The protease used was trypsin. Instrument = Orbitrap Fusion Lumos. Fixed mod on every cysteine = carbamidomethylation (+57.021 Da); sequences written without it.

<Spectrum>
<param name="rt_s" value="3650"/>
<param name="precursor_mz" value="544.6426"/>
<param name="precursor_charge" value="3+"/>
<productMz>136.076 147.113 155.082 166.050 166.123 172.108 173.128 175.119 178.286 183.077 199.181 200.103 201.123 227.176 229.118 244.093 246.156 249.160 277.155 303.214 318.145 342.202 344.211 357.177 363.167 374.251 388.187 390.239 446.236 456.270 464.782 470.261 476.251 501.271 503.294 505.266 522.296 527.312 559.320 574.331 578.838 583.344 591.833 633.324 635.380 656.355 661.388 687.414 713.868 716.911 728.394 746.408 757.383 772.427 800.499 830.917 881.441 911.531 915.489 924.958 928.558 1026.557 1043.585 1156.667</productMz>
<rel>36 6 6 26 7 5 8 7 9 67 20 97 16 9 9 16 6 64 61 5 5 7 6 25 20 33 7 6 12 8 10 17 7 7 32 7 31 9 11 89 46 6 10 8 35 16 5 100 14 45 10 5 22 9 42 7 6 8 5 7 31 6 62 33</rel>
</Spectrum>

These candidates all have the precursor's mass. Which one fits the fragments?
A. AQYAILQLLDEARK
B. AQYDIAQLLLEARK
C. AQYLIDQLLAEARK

Answer: C
b and y ions with a match: 8 for A, 8 for B and 19 for C.

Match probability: 99%
Explained peaks: y_6 (687.414), b_2 (200.103), y_5 (574.331), b_2-NH3 (183.077), YL-CO internal (249.160), y_9 (1043.585), YL internal (277.155), y_10 2+ (578.838), y_12 2+ (716.911), y_7 (800.499), Imm-Y (136.076), y_11 2+ (635.380), y_10 (1156.667), y_3 (374.251), y_4 (503.294), y_9 2+ (522.296), y_8 (928.558), IDQ internal (357.177), b_3 (363.167), LI-CO internal (199.181), LIDQ internal (470.261), DQ internal (244.093), ID-CO internal (201.123), y_8 2+ (464.782), y_13-NH3 2+ (772.427), LI internal (227.176), ID internal (229.118), y_8-NH3 2+ (456.270), y_8-NH3 (911.531), LID internal (342.202), b_4 (476.251), YLID internal (505.266), y_6 2+ (344.211), y_9-NH3 (1026.557), y_1 (147.113), YLI internal (390.239), y_2 (303.214), a_2 (172.108)